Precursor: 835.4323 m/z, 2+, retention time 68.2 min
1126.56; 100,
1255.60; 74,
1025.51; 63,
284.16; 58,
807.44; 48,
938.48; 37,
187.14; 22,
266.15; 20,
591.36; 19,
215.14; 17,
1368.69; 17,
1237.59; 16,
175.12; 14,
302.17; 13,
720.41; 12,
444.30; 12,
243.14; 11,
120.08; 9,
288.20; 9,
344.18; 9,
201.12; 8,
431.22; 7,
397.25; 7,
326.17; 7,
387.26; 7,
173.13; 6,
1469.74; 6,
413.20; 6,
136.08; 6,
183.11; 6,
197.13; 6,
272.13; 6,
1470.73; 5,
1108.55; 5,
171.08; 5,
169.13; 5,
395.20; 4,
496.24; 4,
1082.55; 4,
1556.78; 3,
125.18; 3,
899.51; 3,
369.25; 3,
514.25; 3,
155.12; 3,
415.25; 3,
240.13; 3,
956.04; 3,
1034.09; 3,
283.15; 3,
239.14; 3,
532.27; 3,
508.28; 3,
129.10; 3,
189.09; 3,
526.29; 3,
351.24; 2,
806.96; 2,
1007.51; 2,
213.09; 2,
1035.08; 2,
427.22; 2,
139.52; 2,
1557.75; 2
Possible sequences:
1. LSTLETSMSEFGVIR (near certain, 99%)
Chemical formula: C72H120N18O25S | Precursor mass error: +6.4 ppm | Intensity explained: 85% | Cleavages seen: 13 of 14 | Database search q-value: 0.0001 | Protein's organism: Saccharomyces cerevisiae
Labelled peaks: Imm-F at 120.08, internal ST-H2O at 171.08, a2 at 173.13, y1 at 175.12, b2-H2O at 183.11, internal TL-CO at 187.14, internal ST at 189.09, internal TL-H2O at 197.13, b2 at 201.12, internal TL at 215.14, internal LE at 243.14, b3-H2O at 284.16, y2 at 288.20, b3 at 302.17, internal TLE-H2O at 326.17, internal TLE at 344.18, a4 at 387.26, b4-H2O at 397.25, b4 at 415.25, internal STLE at 431.22, y4 at 444.30, b5-H2O at 526.29, y5 at 591.36, y6 at 720.41, y7 at 807.44, y8 at 938.48, y9-H2O at 1007.51, y9 at 1025.51, y10-H2O at 1108.55, y10 at 1126.56, y11-H2O at 1237.59, y11 at 1255.60, y12 at 1368.69, y13 at 1469.74, y14 at 1556.78

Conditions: The material is from Saccharomyces cerevisiae. The protease here was trypsin. MS/MS fragmentation: HCD.